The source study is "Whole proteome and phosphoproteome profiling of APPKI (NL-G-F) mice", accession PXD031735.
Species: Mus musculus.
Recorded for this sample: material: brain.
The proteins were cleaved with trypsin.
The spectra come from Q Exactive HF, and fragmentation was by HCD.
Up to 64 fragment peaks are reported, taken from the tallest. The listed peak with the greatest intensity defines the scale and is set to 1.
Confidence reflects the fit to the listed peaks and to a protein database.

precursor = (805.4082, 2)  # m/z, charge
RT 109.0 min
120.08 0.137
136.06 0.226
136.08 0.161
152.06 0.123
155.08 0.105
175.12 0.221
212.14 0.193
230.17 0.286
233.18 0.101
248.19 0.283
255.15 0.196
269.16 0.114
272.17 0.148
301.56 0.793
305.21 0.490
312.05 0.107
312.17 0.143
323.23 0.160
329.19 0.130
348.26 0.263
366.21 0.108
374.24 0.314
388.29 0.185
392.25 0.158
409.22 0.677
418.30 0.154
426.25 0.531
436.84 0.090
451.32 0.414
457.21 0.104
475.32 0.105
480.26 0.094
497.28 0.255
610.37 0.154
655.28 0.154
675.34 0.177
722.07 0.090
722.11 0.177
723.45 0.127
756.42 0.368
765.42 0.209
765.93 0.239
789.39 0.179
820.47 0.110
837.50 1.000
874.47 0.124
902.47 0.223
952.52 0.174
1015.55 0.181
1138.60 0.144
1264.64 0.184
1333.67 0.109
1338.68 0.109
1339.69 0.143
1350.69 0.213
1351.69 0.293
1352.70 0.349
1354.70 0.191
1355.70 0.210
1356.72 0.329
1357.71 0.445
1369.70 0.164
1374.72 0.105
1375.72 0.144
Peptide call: (tmtpro)-S(ph)WDNILAPGPR
How sure: very strong
Mods: a TMTpro tag on the N-terminus and phosphorylation on S1 | Calculated mass: 1608.7986 Da | Bond coverage: 10 of 10 | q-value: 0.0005 | Protein match: Apical junction component 1 homolog (Ajm1, A2AJA9) | Protein's organism: Mus musculus
Marked peaks:
y8 837.50
y4-NH3 409.22
y4 426.25
cleaved tag 305.21
precursor-H3PO4²⁺ 756.42
y5 497.28
b5-H3PO4 902.47
y1 175.12
y2-NH3 255.15
b6-H3PO4 1015.55
b4-H3PO4 789.39
b3-H3PO4 675.34
y9 952.52
y6 610.37
y2 272.17
y10 1138.60
y3-NH3 312.17
y3 329.19
y7 723.45
y8-NH3 820.47
y5-NH3 480.26